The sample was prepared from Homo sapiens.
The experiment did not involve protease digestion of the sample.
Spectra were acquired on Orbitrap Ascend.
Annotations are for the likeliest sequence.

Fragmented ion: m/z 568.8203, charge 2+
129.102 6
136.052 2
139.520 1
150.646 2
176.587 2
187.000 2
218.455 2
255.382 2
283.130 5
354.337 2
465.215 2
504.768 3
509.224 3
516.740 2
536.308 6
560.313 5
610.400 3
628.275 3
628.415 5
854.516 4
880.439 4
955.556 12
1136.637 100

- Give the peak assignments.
  283.130 -> y2 +TY, 509.224 -> y4 +PE, 880.439 -> y7 +KKD, 504.768 -> y8^2 +K, 628.415 -> b5, 854.516 -> b7 +PE, 955.556 -> b8 +T, 610.400 -> b5-H2O, 560.313 -> precursor-NH3^2, 1136.637 -> precursor

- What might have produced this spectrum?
  KKKKDPETY 99%

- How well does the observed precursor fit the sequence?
  With a calculated m/z of 568.8191, the error comes to +2.0 ppm.

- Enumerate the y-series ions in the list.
  y2, y4, y7 and y8.

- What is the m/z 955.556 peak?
  m/z 955.556 is labelled b8, which refers to the first 8 residues (KKKKDPET), charge 1+.

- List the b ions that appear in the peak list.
  b5, b7 and b8.